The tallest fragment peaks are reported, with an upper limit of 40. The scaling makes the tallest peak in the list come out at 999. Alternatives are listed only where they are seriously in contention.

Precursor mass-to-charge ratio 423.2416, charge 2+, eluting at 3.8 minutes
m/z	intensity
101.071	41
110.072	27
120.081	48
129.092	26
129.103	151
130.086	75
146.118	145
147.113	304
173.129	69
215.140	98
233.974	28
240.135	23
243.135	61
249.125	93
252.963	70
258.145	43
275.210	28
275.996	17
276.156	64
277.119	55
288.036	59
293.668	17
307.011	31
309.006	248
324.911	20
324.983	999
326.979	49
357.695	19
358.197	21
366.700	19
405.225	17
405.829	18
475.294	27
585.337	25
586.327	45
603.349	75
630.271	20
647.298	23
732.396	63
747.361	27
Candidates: {"LEQAEKK": 0.95}
Elemental formula: C36H64N10O13
Theoretical neutral mass: 844.4654 Da
Matched intensity: 32%
Cleavages seen: 5 of 6
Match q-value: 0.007
From protein: Tropomyosin beta chain (Tpm2, P58774)
Residues: 71-77
Protein's organism: Mus musculus
Precursor neutral mass: 844.469 Da
Order not shown by the fragments: A4-E5
Ion assignments:
101.07 imm Q
129.10 y1-18
130.09 y1-17
147.11 y1
215.14 a2
243.14 b2
275.21 y2
293.67 y5-17^2
357.70 y6-18^2
366.70 y6^2
475.29 y4
585.34 y5-18
586.33 y5-17
603.35 y5
732.40 y6

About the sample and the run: Origin (species): Mus musculus. Sample conditions: strain: C2C12; material: cells; treatment: lactate; dose: 50 mM; extract: anti-lactyl-lysine immunoprecipitation. Enzymatic digestion was performed using trypsin. Mass spectrometer: Orbitrap Exploris 480. Fragmentation method: HCD.